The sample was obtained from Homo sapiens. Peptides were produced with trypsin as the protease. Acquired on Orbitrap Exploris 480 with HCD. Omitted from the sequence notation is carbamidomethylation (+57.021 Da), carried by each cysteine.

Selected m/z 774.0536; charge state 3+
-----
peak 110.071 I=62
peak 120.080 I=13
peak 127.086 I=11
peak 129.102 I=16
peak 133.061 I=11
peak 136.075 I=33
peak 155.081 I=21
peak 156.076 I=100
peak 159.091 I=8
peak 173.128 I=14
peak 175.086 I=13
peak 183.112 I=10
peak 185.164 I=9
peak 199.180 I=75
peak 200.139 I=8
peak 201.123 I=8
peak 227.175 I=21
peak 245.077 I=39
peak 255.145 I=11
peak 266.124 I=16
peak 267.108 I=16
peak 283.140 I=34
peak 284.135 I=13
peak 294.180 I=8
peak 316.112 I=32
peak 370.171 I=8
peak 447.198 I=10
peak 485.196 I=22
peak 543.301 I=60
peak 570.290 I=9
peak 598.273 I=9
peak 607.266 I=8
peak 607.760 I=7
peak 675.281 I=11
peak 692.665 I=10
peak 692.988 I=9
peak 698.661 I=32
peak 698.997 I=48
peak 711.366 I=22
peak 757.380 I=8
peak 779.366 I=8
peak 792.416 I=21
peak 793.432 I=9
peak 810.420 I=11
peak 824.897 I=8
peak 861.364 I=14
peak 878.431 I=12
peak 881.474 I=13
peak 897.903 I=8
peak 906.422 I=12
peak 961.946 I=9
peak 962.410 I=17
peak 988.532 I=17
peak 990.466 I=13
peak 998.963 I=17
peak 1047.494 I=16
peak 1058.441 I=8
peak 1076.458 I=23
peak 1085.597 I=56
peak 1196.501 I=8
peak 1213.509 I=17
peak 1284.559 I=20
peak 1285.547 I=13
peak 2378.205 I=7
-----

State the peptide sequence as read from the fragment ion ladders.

The neutral mass of the precursor (m/z 774.0536, 3+) is 2319.139 Da.

y series, C-terminal end first, starting from the mass of water plus a proton (19.018):
y1 156.076: +137.058 = H
y2 284.135: +128.059 = Q
y3 447.198: +163.063 = Y
y5 675.281: +228.083 = a gap consistent with M + P, or N + N
y6 861.364: +186.083 = W
y7 962.410: +101.046 = T
y8 1076.458: +114.048 = N
y9 1213.509: +137.051 = H
y10 1284.559: +71.050 = A
What remains between the final y ion and the whole peptide (MH+)? 1035.59 = a gap of unknown composition

b series, read from the N-terminus, beginning at a proton (1.007):
b2 227.175: +226.168 = a mass that would fit L/I + L/I
b(n) 711.366: +484.191 = a gap of unknown composition

The complement of y 1284.559 lies 325.23 from b 711.366: a gap of unknown composition

These singly charged ions give only part of the sequence: {226.168}{484.191}{325.23}AHNTW{228.083}YQH.

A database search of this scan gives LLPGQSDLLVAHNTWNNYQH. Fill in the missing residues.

LL accounts for the 226.168 gap (calc. 226.168).
PGQSD accounts for the 484.191 gap (calc. 484.192).
LLV accounts for the 325.23 gap (calc. 325.237).
NN accounts for the 228.083 gap (calc. 228.086).
The peptide's calculated mass is 2319.140 Da.

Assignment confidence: very strong
Peaks accounted for:
110.071	imm H
127.086	int. PG-CO
136.075	imm Y
155.081	int. PG
156.076	y1
159.091	imm W
199.180	a2
227.175	b2
266.124	y2-H2O
267.108	y2-NH3
283.140	int. PGQ
284.135	y2
370.171	int. PGQS
447.198	y3
485.196	int. PGQSD
607.266	y9++
675.281	y5
698.661	y18+++
698.997	y18+++ iso1
711.366	b7
861.364	y6
897.903	y15-NH3++
906.422	y15++
961.946	y16-NH3++
962.410	y7
998.963	y17++
1047.494	y18++
1058.441	y8-H2O
1076.458	y8
1196.501	y9-NH3
1213.509	y9
1284.559	y10